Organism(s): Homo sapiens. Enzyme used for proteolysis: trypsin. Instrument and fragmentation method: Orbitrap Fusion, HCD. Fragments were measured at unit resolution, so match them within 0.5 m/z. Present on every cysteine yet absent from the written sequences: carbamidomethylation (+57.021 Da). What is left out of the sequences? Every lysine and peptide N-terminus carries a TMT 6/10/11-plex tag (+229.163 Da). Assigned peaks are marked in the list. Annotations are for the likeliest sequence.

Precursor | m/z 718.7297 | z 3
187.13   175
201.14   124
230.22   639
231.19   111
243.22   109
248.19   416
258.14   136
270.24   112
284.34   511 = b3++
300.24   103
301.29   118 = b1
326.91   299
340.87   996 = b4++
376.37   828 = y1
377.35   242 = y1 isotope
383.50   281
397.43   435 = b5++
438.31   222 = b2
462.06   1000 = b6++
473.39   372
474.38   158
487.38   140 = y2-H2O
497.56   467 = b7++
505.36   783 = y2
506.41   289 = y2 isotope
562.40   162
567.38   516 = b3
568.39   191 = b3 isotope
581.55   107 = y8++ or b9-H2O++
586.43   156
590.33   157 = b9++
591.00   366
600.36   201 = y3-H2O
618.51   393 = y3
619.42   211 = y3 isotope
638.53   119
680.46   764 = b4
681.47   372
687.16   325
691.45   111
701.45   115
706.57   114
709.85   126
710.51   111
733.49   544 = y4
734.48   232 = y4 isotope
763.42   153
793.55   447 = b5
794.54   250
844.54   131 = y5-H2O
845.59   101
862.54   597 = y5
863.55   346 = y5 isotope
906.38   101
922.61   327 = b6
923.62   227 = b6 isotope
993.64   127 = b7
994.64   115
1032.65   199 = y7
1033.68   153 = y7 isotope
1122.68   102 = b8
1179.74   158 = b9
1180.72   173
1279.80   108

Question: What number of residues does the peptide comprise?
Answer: Length: 15 residues.

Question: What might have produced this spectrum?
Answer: AHELIEAEGIEDIEK
Assignment confidence: 0.99
Not ruled out: none close

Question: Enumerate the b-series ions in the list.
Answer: b1, b2, b3, b4, b5, b6, b7, b8 and b9.

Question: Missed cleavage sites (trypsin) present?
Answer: None present.

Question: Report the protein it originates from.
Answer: SAFB-like transcription modulator (SLTM, Q9NWH9), residues 151 to 165.